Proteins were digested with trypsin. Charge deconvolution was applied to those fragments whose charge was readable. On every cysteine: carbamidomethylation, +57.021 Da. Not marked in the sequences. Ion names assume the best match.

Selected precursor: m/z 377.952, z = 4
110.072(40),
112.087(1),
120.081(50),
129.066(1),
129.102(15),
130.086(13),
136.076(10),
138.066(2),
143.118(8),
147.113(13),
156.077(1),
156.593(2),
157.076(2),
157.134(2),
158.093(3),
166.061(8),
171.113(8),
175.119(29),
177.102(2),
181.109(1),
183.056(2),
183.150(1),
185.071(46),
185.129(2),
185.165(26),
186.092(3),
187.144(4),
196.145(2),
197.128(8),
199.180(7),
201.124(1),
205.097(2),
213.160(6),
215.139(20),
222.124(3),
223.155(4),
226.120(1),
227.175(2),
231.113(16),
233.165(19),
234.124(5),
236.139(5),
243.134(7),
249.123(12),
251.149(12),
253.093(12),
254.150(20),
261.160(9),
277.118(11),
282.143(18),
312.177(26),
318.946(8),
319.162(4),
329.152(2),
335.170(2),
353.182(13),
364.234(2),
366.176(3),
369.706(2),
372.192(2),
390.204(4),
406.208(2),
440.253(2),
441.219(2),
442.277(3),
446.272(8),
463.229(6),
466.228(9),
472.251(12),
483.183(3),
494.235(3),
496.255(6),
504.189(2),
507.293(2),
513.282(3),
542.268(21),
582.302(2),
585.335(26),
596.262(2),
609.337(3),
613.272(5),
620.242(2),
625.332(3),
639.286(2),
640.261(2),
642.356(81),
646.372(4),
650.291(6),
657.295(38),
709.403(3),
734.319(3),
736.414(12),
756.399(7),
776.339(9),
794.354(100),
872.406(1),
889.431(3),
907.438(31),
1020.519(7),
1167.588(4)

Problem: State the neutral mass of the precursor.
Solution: Using (m/z − 1.00728) × 4, the mass is 1507.779 Da.

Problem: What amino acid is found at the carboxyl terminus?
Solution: That is arginine (R).

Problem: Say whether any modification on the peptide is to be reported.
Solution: No, nothing to report.

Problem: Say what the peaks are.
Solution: 175.119 = y1 | 312.177 = y2 | 156.593 = y2^2 | 441.219 = y3 | 542.268 = y4 | 657.295 = y5 | 329.152 = y5^2 | 794.354 = y6 | 907.438 = y7 | 1020.519 = y8 | 1167.588 = y9 | 353.182 = y11^4 | 213.160 = b2 | 158.093 = y1-NH3 | 639.286 = y5-H2O | 776.339 = y6-H2O | 889.431 = y7-H2O | 185.165 = a2 | 199.180 = II-CO internal | 215.139 = LE-CO internal | 223.155 = IH-CO internal | 227.175 = II internal | 233.165 = FI-CO internal | 243.134 = LE internal | 249.123 = EF-CO internal | 251.149 = IH internal | 253.093 = HD internal | 261.160 = FI internal | 277.118 = EF internal | 364.234 = IIH internal | 366.176 = IHD internal | 372.192 = LEF-H2O internal | 390.204 = LEF internal | 483.183 = HDTE internal | 110.072 = Imm-H | 112.087 = Imm-R-NH3 | 120.081 = Imm-F

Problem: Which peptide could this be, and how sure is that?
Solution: VLEFIIHDTEHR
Probability correct: 99%